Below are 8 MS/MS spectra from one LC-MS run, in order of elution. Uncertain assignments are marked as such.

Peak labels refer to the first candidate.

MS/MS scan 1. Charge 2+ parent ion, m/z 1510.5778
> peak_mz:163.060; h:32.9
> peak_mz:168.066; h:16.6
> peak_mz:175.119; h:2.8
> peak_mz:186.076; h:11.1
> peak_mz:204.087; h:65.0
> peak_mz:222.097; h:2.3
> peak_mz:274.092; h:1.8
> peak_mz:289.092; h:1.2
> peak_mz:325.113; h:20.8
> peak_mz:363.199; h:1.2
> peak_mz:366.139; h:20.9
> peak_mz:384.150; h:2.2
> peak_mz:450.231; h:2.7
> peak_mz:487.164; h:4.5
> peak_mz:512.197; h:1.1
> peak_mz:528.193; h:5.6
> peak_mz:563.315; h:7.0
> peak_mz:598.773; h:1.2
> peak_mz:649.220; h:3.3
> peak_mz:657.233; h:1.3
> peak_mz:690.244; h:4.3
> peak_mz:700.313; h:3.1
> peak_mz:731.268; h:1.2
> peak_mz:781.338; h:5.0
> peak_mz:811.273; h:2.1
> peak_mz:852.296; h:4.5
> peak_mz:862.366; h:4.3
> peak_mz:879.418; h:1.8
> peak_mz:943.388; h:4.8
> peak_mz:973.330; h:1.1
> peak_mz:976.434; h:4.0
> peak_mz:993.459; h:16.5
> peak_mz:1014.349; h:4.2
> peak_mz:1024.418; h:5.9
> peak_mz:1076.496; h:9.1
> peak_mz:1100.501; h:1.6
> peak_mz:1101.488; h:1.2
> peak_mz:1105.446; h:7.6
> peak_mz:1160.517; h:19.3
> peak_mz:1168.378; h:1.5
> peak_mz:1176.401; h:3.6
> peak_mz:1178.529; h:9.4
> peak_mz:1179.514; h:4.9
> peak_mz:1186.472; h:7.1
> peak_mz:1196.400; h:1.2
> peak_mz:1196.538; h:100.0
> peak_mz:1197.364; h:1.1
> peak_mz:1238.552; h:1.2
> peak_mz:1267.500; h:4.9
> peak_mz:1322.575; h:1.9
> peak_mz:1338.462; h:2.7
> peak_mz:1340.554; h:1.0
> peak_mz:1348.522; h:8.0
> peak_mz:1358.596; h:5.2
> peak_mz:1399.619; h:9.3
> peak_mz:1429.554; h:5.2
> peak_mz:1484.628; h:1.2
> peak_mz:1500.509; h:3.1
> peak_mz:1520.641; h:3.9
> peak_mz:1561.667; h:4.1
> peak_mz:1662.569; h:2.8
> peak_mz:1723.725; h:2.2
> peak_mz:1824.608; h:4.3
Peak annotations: 168.066 = ox HexNAc-2H2O, 175.119 = y1, 186.076 = ox HexNAc-H2O, 204.087 = ox HexNAc, 363.199 = y3, 366.139 = ox HexHexNAc, 450.231 = y4, 528.193 = ox Hex2HexNAc, 563.315 = y5, 598.773 = Y1++, 700.313 = Y2++, 781.338 = Y3++, 862.366 = Y4++, 879.418 = y8, 943.388 = Y5++, 993.459 = Y0, 1196.538 = Y1, 1399.619 = Y2, 1561.667 = Y3, 1723.725 = Y4
Top candidate: NNSDISSTR, glycosylated (about 2027 Da of glycan, composition uncertain)
Probability correct: 0.90
Measured neutral mass: 3019.141 Da

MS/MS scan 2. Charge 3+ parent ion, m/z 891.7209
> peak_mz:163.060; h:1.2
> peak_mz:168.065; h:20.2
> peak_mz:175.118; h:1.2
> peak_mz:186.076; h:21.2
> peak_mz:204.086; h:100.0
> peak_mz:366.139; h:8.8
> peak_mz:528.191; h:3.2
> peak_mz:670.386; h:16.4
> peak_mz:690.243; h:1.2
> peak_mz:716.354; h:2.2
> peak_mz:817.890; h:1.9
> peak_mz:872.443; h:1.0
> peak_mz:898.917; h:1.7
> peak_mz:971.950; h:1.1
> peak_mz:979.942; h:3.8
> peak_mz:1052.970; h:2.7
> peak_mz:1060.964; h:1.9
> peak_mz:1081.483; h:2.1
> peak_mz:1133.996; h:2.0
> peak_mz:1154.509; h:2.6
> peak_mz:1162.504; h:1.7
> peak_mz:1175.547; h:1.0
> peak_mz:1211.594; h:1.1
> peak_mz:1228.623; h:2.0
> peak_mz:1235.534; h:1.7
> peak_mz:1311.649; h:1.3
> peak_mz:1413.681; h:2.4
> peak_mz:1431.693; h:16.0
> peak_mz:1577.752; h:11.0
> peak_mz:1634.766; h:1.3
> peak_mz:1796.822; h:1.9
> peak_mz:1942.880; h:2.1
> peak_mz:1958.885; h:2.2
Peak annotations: 168.065 = ox HexNAc-2H2O, 175.118 = y1, 186.076 = ox HexNAc-H2O, 204.086 = ox HexNAc, 366.139 = ox HexHexNAc, 528.191 = ox Hex2HexNAc, 670.386 = y6, 716.354 = Y1++, 817.890 = Y2++, 872.443 = y8, 898.917 = Y3++, 979.942 = Y4++, 1060.964 = Y5++, 1228.623 = Y0, 1431.693 = Y1, 1577.752 = Y1+Fuc, 1634.766 = Y2, 1796.822 = Y3, 1958.885 = Y4
Top candidate: EN[Glycan:HexNAc4Hex3Fuc1]ISDPTSPLR
Probability correct: 0.90
Modifications: an N-glycan of composition HexNAc4Hex3Fuc1 on N2 | Error: -0.9 ppm | Measured neutral mass: 2672.141 Da | Order not shown by the fragments: E1-I3, S4-D5, P6-L10

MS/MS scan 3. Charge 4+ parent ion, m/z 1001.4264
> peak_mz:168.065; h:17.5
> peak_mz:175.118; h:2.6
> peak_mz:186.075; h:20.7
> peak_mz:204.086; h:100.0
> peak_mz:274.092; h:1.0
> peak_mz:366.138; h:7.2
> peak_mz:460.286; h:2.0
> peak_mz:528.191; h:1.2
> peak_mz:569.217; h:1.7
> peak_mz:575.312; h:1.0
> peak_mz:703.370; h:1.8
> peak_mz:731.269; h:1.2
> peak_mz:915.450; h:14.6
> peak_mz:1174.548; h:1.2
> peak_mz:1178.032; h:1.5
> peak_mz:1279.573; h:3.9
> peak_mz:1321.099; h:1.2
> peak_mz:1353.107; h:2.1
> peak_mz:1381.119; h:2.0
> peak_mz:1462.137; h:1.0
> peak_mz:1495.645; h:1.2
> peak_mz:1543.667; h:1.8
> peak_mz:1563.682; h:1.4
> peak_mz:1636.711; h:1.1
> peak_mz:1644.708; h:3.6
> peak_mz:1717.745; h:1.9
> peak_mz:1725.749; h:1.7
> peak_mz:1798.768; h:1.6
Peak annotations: 168.065 = ox HexNAc-2H2O, 175.118 = y1, 186.075 = ox HexNAc-H2O, 204.086 = ox HexNAc, 366.138 = ox HexHexNAc, 460.286 = y4, 528.191 = ox Hex2HexNAc, 575.312 = y5, 703.370 = y6, 915.450 = y8, 1174.548 = y10, 1178.032 = Y0++, 1279.573 = Y1++, 1381.119 = Y2++, 1462.137 = Y3++, 1495.645 = y13
Top candidate: GLTFQQNASSM[Oxidation]C[Carbamidomethyl]VPDQDTAIR, glycosylated (about 1648 Da of glycan, composition uncertain)
Probability correct: 0.90
Measured neutral mass: 4001.676 Da

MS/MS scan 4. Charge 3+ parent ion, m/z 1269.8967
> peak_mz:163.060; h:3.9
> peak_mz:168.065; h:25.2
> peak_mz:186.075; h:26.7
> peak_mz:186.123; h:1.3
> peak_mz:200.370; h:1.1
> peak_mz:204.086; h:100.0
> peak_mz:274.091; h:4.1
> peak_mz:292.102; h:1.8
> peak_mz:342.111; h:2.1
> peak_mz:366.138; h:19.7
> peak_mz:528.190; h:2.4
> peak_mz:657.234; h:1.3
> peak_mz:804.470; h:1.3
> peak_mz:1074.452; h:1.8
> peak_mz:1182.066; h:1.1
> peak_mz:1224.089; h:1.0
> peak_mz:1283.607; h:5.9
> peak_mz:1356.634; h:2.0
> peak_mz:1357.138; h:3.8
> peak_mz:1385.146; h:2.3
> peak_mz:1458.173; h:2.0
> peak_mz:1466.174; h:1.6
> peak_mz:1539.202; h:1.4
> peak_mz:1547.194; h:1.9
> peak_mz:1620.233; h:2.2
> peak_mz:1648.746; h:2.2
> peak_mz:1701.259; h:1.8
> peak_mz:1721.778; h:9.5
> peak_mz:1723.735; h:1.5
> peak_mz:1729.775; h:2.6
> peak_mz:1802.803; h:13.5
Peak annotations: none made
Top candidate: no confident match
Measured neutral mass: 3806.668 Da

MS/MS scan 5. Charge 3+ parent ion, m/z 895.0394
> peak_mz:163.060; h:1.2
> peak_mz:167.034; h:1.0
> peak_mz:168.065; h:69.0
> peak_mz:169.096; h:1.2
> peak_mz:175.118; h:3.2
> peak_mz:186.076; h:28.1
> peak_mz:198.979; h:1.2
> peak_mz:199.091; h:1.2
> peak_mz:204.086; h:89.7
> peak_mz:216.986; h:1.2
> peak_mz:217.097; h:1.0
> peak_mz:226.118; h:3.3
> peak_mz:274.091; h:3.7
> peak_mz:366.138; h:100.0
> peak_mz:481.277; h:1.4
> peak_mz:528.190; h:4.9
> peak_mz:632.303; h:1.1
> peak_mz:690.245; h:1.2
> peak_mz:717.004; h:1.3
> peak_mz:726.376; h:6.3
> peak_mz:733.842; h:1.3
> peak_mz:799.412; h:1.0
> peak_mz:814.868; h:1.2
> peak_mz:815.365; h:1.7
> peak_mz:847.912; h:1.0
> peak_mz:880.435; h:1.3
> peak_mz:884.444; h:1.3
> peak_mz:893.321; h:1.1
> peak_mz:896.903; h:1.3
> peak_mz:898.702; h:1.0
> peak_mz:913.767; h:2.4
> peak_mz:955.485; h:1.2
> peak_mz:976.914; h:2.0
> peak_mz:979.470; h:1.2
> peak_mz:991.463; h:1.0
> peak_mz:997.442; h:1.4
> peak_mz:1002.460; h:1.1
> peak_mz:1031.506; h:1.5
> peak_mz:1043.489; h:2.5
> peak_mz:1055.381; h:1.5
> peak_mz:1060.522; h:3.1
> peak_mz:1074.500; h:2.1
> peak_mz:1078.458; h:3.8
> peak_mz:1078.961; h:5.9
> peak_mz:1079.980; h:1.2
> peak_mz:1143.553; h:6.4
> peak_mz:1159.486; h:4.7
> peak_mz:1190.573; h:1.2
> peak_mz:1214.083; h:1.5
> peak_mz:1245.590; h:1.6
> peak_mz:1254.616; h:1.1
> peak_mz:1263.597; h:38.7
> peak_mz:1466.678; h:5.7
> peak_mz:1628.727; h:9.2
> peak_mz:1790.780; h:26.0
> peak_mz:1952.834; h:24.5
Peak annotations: 168.065 = ox HexNAc-2H2O, 175.118 = y1, 186.076 = ox HexNAc-H2O, 204.086 = ox HexNAc, 366.138 = ox HexHexNAc, 528.190 = ox Hex2HexNAc, 632.303 = Y1++, 733.842 = Y2++, 799.412 = y7, 814.868 = Y3++, 815.365 = Y3++ M+1, 976.914 = Y5++, 1060.522 = Y0, 1263.597 = Y1, 1466.678 = Y2, 1628.727 = Y3, 1790.780 = Y4, 1952.834 = Y5
Top candidate: FN[Glycan:HexNAc4Hex5]GSVSFFR
Probability correct: 0.90
Modifications: an N-glycan of composition HexNAc4Hex5 on N2 | Error: +0.4 ppm | Measured neutral mass: 2682.096 Da | Order not shown by the fragments: F1-N2, G3-F8

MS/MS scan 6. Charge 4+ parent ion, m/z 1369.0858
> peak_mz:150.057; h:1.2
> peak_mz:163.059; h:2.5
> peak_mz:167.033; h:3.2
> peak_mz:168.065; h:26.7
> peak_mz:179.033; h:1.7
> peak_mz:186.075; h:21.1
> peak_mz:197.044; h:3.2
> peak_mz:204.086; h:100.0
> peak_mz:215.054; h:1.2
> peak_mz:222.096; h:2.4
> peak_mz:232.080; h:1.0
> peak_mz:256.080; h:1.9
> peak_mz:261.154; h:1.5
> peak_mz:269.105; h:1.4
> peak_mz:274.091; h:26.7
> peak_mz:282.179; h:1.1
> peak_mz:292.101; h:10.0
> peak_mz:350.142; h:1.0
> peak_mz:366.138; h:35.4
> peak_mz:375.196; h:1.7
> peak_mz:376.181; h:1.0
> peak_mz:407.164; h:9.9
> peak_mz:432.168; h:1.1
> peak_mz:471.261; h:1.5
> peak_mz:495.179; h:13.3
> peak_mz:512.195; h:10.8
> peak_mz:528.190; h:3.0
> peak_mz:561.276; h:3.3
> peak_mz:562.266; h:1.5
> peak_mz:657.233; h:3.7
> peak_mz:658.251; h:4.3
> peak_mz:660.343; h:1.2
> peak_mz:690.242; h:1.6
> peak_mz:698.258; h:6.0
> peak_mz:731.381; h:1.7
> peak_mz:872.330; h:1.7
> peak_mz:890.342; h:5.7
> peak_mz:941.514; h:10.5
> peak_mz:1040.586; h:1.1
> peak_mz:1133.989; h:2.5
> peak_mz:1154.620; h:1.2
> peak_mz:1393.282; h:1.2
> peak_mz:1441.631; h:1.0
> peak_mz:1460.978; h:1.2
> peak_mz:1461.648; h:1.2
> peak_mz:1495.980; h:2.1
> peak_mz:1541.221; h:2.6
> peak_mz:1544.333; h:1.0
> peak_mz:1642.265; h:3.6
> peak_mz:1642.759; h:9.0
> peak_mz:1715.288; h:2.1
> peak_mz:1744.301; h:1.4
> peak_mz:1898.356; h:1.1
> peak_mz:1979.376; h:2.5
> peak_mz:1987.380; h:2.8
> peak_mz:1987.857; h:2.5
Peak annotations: 168.065 = ox HexNAc-2H2O, 186.075 = ox HexNAc-H2O, 204.086 = ox HexNAc, 261.154 = y3, 269.105 = b2, 274.091 = ox NeuAc-H2O, 282.179 = int(PIA), 292.101 = ox NeuAc, 366.138 = ox HexHexNAc, 375.196 = y4, 432.168 = b3, 471.261 = y9++, 512.195 = ox HexHexNAcFuc, 528.190 = ox Hex2HexNAc, 561.276 = y5, 657.233 = ox HexHexNAcNeuAc, 660.343 = y6, 731.381 = y7, 872.330 = b7-H2O, 890.342 = b7, 941.514 = y9, 1040.586 = y10, 1154.620 = y11, 1642.265 = Y1++, 1642.759 = Y1++ M+1, 1715.288 = Y1+Fuc++
Top candidate: MHYDQSQPPYYN[Glycan:HexNAc5Hex4Fuc1NeuAc2]VTAMNVPIAVWNGGK as its M+1 isotope
Probability correct: 0.90
Modifications: an N-glycan of composition HexNAc5Hex4Fuc1NeuAc2 on N12 | Measured neutral mass: 5472.314 Da (M+1 peak) | Order not shown by the fragments: M1-H2, D4-Q7, P8-M16, P19-I20, G25-K27

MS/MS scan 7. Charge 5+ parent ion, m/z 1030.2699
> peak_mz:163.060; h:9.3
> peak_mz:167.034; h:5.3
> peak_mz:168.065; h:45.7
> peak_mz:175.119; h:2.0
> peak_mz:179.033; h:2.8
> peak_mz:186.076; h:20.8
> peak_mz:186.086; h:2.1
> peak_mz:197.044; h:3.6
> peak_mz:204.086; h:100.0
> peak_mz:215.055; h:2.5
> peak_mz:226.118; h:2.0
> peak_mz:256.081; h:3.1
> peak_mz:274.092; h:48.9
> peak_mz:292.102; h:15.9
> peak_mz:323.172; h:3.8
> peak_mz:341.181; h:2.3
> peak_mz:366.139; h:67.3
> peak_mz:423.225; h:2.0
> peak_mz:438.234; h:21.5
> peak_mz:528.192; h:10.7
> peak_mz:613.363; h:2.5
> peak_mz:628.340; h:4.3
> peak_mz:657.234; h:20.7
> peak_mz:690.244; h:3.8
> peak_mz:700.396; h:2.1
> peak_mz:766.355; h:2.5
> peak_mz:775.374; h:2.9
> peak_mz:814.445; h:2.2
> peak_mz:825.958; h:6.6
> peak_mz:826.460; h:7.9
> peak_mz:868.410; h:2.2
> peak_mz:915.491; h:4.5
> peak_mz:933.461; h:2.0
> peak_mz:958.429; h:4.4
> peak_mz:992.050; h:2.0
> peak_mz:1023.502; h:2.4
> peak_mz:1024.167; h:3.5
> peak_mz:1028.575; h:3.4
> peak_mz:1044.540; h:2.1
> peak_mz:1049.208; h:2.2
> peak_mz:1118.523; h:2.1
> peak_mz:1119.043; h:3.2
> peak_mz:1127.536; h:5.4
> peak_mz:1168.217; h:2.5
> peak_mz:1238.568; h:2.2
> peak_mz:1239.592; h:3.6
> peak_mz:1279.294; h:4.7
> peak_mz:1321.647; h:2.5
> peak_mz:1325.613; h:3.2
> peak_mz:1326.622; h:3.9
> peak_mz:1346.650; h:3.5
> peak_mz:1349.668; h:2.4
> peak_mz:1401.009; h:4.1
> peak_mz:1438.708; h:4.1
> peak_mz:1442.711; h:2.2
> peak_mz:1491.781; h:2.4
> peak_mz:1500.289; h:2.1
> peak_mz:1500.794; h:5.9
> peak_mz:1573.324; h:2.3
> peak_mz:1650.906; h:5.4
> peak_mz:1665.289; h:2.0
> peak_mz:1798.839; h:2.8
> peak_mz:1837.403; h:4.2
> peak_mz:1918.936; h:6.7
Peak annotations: 168.065 = ox HexNAc-2H2O, 175.119 = y1, 186.076 = ox HexNAc-H2O, 204.086 = ox HexNAc, 274.092 = ox NeuAc-H2O, 292.102 = ox NeuAc, 366.139 = ox HexHexNAc, 423.225 = int(VPPE), 528.192 = ox Hex2HexNAc, 613.363 = y5, 657.234 = ox HexHexNAcNeuAc, 700.396 = y6, 814.445 = y7, 825.958 = y15++, 826.460 = y15++ M+1, 915.491 = y8, 1028.575 = y9, 1049.208 = Y1+Fuc+++, 1500.289 = Y1++, 1500.794 = Y1++ M+1, 1573.324 = Y1+Fuc++, 1650.906 = y15
Top candidate: RSN[Glycan:HexNAc4Hex5Fuc1NeuAc2]YTPITNVPPEVTVLTNSPVELR
Probability correct: 0.90
Modifications: an N-glycan of composition HexNAc4Hex5Fuc1NeuAc2 on N3 | Error: +0.2 ppm | Measured neutral mass: 5146.313 Da | Order not shown by the fragments: R1-V10, P11-V16, P21-L24

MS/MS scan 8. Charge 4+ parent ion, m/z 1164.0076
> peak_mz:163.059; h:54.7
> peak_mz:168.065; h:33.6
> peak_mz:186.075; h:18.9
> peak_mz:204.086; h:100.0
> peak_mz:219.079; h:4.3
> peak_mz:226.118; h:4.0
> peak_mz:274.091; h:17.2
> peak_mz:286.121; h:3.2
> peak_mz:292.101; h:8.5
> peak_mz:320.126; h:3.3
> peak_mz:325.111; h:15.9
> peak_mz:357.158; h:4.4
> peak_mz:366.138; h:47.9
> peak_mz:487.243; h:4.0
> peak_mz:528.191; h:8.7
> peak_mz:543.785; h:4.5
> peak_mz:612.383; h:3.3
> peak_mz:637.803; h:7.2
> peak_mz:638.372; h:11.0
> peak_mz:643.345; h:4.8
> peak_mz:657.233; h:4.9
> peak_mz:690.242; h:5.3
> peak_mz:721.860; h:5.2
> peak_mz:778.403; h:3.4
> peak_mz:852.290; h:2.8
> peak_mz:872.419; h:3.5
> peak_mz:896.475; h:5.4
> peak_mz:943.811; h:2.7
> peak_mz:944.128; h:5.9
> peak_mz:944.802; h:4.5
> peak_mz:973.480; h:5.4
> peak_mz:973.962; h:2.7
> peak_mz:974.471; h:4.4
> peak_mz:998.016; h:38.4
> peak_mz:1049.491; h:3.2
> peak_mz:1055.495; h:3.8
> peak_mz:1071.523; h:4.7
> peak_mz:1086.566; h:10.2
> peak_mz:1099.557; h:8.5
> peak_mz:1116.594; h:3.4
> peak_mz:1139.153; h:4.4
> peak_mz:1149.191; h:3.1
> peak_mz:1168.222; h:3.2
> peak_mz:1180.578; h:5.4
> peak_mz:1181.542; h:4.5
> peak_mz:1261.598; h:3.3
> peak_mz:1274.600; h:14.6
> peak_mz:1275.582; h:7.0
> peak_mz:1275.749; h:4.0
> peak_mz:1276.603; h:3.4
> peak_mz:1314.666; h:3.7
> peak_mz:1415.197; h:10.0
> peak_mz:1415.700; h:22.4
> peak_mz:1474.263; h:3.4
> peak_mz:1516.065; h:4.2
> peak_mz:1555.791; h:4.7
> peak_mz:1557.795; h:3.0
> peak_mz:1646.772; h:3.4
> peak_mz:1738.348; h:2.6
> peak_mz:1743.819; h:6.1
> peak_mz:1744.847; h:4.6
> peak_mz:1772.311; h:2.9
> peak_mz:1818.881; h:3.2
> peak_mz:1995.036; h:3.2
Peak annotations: none made
Top candidate: none found
Measured neutral mass: 4652.001 Da

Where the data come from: Tissue samples come in paired C and N pieces from nine donors (G2–G10), possibly cancer and adjacent normal tissue. Plasma and RB samples were processed in triplicate with additional pretreatment variants (SMSC, RPR). Proteins were subjected to digestion with trypsin. Fragmented by HCD.